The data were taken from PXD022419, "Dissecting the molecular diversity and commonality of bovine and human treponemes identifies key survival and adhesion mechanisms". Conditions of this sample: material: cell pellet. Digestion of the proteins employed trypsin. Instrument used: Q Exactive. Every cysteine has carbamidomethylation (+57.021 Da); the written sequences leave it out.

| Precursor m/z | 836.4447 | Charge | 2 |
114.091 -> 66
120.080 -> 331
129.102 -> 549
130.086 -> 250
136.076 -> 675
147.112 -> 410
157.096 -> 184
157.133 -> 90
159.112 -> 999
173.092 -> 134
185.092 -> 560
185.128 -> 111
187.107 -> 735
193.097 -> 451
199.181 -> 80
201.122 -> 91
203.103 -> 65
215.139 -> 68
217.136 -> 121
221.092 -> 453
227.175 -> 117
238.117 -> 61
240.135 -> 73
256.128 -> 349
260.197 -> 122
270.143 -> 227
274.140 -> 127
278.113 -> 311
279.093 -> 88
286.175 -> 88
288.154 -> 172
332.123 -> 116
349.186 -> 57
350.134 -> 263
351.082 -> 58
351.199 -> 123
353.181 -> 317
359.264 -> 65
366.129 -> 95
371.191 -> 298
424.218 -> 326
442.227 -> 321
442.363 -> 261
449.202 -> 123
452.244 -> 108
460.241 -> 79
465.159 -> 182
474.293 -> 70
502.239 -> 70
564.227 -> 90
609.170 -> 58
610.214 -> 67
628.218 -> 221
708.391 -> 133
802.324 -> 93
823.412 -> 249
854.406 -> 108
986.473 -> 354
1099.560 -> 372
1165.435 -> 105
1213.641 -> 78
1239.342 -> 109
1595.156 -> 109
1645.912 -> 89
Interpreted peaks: 120.080 is imm(F), 129.102 is y1-18, 130.086 is y1-17, 136.076 is imm(Y), 147.112 is y1, 157.133 is int AI-28, 159.112 is a2, 173.092 is int TA, 185.092 is int TT-18, 185.128 is int AI, 187.107 is b2, 199.181 is int IL-28, 201.122 is int VT, 203.103 is int TT, 227.175 is int IL, 256.128 is int TTA-18, 260.197 is y2, 270.143 is b3-18, 274.140 is int TTA, 286.175 is int TAI, 288.154 is b3, 332.123 is int DSF-18, 350.134 is int DSF, 359.264 is y3, 366.129 is int YDS, 371.191 is b4-18, 442.227 is b5-18, 449.202 is int SFDV, 460.241 is b5, 465.159 is int DSFD, 474.293 is y4, 708.391 is y6, 823.412 is y7, 986.473 is y8, 1099.560 is y9
Ranking: {"SVTTAILYDSFDVIK": "99%"}
Elemental formula: C77H122N16O25 | Error: -1.1 ppm | Matched intensity: 68% | Cleavages seen: 11 of 14 | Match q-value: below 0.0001 | Neutral mass: 1670.875 Da | Residues whose order the peaks leave open: S1-V2, T4-A5, S10-F11